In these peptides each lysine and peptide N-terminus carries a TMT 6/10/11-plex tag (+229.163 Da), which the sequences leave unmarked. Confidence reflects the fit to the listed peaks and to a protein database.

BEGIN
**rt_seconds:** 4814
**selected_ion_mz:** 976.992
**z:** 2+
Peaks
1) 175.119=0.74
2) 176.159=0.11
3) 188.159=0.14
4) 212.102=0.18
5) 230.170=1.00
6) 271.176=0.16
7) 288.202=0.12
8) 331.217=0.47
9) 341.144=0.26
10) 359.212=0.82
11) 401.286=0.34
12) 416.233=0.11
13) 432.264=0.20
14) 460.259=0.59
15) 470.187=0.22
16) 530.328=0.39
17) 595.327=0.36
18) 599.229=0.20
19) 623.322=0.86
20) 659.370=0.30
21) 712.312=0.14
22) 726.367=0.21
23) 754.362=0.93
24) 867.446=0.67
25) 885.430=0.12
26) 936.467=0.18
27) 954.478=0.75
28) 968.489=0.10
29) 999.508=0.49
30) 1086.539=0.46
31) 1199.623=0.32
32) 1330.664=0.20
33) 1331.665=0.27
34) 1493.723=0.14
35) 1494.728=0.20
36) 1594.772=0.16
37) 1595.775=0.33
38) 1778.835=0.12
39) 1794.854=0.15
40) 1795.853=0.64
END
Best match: ETYMLSPNEEELIR
Match confidence: 99%
Close rivals: n/a
Modifications: only the fixed ones
Formula: C82[13C]4H138N19[15N]O29S
Theoretical neutral mass: 1951.9764 Da
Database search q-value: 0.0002
From protein: RH26533p (Dmel\CG31769, Q8SZK5)
Location: 71-84
Species: Drosophila melanogaster
Measured neutral mass: 1951.969 Da
Explained peaks: {"y1+": 175.12, "y2+": 288.20, "y3+": 401.29, "y4+": 530.33, "y5+": 659.37, "y8+": 999.51, "y9+": 1086.54, "y10+": 1199.62, "y11+": 1330.66, "y12+": 1493.72, "y13+": 1594.77, "b1+": 359.21, "b2+": 460.26, "b3+": 623.32, "b4+": 754.36, "b5+": 867.45, "b6+": 954.48, "y2-NH3+": 271.18, "y7-NH3+": 885.43, "b6-H2O+": 936.47, "a1+": 331.22, "a2+": 432.26, "a3+": 595.33, "a4+": 726.37, "int PN": 212.10, "int PNE": 341.14, "int PNEE": 470.19, "int PNEEE": 599.23, "int PNEEEL": 712.31, "intact tag": 230.17, "y11+ isotope": 1331.67, "y12+ isotope": 1494.73}

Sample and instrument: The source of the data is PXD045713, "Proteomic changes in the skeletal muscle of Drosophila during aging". Sample from Drosophila melanogaster. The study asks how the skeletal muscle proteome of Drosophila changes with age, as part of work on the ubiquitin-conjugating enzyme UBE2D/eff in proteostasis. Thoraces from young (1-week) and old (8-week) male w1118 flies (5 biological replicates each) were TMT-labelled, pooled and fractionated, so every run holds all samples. Experimental condition: run type: fraction series; strain: w1118; material: thorax (skeletal muscle), male; mixed conditions: age 1 week and 8 weeks; fraction: 2. The digesting enzyme was trypsin. MS instrument: Orbitrap Fusion | fragmentation: HCD.